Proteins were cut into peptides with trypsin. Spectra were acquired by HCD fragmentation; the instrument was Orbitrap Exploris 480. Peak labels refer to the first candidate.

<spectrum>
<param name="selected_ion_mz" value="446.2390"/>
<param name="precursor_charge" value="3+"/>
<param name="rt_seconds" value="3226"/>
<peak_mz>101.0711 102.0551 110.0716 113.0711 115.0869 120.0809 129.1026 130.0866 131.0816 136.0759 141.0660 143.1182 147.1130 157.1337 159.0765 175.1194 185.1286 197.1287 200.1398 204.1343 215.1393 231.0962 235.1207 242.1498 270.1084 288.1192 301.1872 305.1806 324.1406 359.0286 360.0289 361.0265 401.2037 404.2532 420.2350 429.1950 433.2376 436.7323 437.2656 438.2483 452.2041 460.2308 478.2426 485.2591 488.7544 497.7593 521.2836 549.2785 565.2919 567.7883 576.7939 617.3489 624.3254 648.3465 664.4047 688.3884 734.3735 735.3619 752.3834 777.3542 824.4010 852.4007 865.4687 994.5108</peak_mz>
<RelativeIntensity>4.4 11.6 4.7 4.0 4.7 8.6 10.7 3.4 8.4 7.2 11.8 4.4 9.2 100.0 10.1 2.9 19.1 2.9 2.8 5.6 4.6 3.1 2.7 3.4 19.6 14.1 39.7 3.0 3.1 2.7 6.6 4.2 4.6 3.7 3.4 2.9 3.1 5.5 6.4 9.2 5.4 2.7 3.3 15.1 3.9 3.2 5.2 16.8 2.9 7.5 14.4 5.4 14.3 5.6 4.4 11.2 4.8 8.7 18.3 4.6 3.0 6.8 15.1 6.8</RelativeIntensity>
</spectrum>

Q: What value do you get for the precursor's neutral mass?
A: That works out to 1335.695 Da: (m/z − 1.00728) × 3.

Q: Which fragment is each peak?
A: y1 147.1130; y2 204.1343; y3 301.1872; y4 438.2483; y5 624.3254; y6 752.3834; y7 865.4687; y7++ 433.2376; y8 994.5108; y8++ 497.7593; y10++ 576.7939; b2 185.1286; b3 242.1498; y1-H2O 129.1026; y1-NH3 130.0866; y4-H2O 420.2350; y6-NH3 735.3619; y8-H2O++ 488.7544; y10-H2O++ 567.7883; a2 157.1337; internal GT-CO 131.0816; internal GT-H2O 141.0660; internal GT 159.0765; internal TE 231.0962; internal HP 235.1207; internal GTE-H2O 270.1084; internal GTE 288.1192; internal IGTE 401.2037; internal QWH 452.2041; internal IQWH 565.2919; imm Q 101.0711; imm E 102.0551; imm H 110.0716

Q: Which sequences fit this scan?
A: AIGTEIQWHPGK 99%

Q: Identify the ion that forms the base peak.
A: The peak at m/z 157.1337 comes from a2, that is, the first 2 residues (AI), charge 1+, minus CO.

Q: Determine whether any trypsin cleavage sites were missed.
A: No missed cleavages.